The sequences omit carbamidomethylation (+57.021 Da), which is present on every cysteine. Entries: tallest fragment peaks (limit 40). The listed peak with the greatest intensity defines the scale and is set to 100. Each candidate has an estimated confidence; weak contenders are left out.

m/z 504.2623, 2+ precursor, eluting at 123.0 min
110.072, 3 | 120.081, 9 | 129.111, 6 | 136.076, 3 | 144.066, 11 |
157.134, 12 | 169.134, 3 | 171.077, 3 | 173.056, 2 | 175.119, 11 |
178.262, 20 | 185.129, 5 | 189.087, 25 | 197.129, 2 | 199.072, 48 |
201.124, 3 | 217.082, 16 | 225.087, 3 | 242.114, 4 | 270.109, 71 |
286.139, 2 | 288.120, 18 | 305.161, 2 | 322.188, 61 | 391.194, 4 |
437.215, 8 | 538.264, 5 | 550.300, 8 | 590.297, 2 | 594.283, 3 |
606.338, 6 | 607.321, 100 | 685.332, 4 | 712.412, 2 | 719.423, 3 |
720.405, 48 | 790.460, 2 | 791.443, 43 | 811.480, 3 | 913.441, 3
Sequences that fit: {"DTALGLN[Deamidated]FR": "confident"}
PTMs: deamidation on N7
Formula: C44H70N12O15
Monoisotopic mass: 1006.5084 Da
Matched intensity: 83%
Protein match: General L-amino acid ABC transporter, substrate-binding protein (aapJ, Q2K902)
Protein positions: 118-126
Species: Rhizobium etli
Precursor neutral mass: 1006.510 Da
Order not shown by the fragments: D1-T2
What each peak is: imm F (120.081), int(AL-CO) (157.134), y(1) (175.119), int(AL) (185.129), a(2) (189.087), b(2)-H2O (199.072), b(2) (217.082), b(3)-H2O (270.109), int(GLN[Deamidated]) (286.139), b(3) (288.120), y(2)-NH3 (305.161), y(2) (322.188), y(3) (437.215), y(4) (550.300), y(5)-NH3 (590.297), y(5) (607.321), y(6) (720.405), y(7) (791.443)

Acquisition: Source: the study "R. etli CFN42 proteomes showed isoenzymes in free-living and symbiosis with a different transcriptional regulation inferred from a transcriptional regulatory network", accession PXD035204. Origin (species): Rhizobium etli CFN 42. Recorded for this sample: strain: CFN42; material: free-living cells; setting: free-living culture; time: 6 h growth; medium: minimal medium with ammonium chloride and succinate. Digested with trypsin. Peptides were fragmented with HCD and the spectra were recorded on LTQ.